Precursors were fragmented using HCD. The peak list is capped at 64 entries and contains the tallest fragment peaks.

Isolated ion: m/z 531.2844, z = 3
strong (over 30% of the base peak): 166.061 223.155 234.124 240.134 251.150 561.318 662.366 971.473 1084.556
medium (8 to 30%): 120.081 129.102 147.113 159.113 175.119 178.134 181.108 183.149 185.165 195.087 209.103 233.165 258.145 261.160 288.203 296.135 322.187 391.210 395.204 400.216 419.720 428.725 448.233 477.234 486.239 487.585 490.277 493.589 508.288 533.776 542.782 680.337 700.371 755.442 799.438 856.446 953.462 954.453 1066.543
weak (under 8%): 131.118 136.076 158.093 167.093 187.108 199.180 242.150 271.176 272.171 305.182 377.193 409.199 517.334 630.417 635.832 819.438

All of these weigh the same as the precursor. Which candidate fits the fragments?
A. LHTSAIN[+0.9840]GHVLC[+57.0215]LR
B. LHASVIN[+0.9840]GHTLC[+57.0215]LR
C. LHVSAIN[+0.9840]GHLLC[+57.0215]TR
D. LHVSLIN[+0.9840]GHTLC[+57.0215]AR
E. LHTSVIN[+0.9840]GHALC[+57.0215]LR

B: LHASVIN[+0.9840]GHTLC[+57.0215]LR.

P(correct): 0.99
Peak assignments:
* 158.09 = y1-17
* 159.11 = internal-SV-28
* 167.09 = internal-GH-28
* 175.12 = y1
* 181.11 = internal-HA-28
* 187.11 = internal-SV
* 195.09 = internal-GH
* 209.10 = internal-HA
* 223.16 = a2
* 240.13 = internal-ASV-18
* 251.15 = b2
* 258.15 = internal-ASV
* 271.18 = y2-17
* 288.20 = y2
* 296.14 = internal-HAS
* 322.19 = b3
* 391.21 = b4-18
* 395.20 = internal-HASV
* 400.22 = y6^2+
* 419.72 = y7-18^2+
* 428.73 = y7^2+
* 448.23 = y3
* 477.23 = y8-18^2+
* 486.24 = y8^2+
* 490.28 = b5-18
* 493.59 = y13^3+
* 508.29 = b5
* 533.78 = y9-18^2+
* 542.78 = y9^2+
* 561.32 = y4
* 635.83 = y11^2+
* 662.37 = y5
* 856.45 = y7
* 953.46 = y8-18
* 954.45 = y8-17
* 971.47 = y8
* 1066.54 = y9-18
* 1084.56 = y9